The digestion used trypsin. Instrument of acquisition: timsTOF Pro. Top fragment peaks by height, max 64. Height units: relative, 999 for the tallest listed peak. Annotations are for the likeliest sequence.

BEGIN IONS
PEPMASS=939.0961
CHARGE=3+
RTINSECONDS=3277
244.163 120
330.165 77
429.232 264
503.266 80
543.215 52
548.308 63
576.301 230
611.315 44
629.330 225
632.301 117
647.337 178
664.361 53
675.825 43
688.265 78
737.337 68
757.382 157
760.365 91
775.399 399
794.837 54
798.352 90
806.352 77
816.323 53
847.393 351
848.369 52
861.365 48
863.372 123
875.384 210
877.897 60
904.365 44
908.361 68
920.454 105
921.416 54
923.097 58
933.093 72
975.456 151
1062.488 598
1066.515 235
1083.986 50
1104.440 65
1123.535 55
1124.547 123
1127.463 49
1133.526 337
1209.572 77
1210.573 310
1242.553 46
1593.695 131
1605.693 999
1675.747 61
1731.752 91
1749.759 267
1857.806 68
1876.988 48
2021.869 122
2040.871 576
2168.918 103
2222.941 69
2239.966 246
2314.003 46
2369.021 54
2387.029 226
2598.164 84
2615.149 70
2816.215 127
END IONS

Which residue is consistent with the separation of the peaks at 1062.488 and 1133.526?
The residue matching the gap of 71.038 is alanine (A), residue mass 71.037.

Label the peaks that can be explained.
244.163: y2 | 330.165: b3 | 429.232: b4 | 503.266: y4 | 548.308: a5 | 576.301: b5 | 629.330: b6-H2O | 632.301: y5 | 647.337: b6 | 757.382: b7-H2O | 760.365: y6 | 775.399: b7 | 794.837: y15-NH3²⁺ | 847.393: y7 | 875.384: y17²⁺ | 920.454: b8-H2O | 933.093: parent-H2O³⁺ | 975.456: y8 | 1062.488: y9 | 1066.515: b9 | 1123.535: b10 | 1133.526: y10 | 1210.573: b11 | 1593.695: b15-H2O | 1605.693: y15 | 1731.752: y17-H2O | 1749.759: y17 | 2040.871: y19 | 2168.918: y20 | 2222.941: y21-NH3 | 2239.966: y21 | 2369.021: y22-H2O | 2387.029: y22 | 2615.149: y24

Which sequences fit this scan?
TVEVFAQYQGSPC(+57.02)SGAASQSQEC(+57.02)VPK - near certain, 99%

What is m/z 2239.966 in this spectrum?
Ion: y21. m/z: 2239.966. Corresponds to the last 21 residues (AQYQGSPCSGAASQSQECVPK), charge 1+.